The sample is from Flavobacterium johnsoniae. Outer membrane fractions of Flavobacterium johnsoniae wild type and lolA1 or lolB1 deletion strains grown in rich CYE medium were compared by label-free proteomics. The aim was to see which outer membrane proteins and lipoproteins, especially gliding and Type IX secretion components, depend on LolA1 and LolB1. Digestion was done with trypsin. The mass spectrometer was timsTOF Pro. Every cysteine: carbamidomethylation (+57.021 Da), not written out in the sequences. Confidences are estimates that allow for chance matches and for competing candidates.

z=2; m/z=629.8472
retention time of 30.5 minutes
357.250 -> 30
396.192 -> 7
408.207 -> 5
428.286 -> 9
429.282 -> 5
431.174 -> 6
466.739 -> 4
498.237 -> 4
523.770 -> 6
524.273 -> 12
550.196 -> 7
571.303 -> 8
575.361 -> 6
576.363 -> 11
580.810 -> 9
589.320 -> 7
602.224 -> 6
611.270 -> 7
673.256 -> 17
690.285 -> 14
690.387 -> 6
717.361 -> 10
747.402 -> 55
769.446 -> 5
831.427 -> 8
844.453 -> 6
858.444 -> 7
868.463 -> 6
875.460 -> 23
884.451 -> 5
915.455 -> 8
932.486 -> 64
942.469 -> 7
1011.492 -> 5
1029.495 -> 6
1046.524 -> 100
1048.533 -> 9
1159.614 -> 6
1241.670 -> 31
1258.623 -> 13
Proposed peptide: VINGQGDFAPLK [0.99]
Formula: C57H91N15O17
Theoretical neutral mass: 1257.6717 Da
Matched intensity: 61%
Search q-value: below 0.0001
Source protein: Multicopper oxidase, type 3 (Fjoh_3078, A5FFC4)
Protein positions: 616-627
Organism: Flavobacterium johnsoniae
Precursor neutral mass: 1257.680 Da
Marked peaks: 357.250 y3+; 428.286 y4+; 575.361 y5+; 690.387 y6+; 747.402 y7+; 875.460 y8+; 932.486 y9+; 466.739 y9++; 1046.524 y10+; 523.770 y10++; 1159.614 y11+; 858.444 y8-NH3+; 915.455 y9-NH3+; 1029.495 y10-NH3+; 571.303 y11-H2O++